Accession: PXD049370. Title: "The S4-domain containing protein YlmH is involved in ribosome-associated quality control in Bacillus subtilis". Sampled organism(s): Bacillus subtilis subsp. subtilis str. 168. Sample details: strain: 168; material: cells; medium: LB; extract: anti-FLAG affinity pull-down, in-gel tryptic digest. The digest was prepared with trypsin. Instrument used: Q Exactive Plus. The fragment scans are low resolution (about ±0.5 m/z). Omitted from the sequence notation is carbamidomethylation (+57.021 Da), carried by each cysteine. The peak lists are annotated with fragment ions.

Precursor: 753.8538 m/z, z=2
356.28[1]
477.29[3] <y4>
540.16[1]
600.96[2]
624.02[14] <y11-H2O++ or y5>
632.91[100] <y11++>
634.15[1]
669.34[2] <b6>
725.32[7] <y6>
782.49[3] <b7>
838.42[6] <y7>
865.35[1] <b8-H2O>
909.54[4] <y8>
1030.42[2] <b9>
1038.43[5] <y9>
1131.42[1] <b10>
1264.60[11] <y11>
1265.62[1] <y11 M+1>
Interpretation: IEPEEALTM(ox)TNDK [99%]
Mods: oxidation on M9
Chemical formula: C62H103N15O26S
Precursor error: +0.7 ppm
Matched intensity: 96%
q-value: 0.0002
Measured neutral mass: 1505.693 Da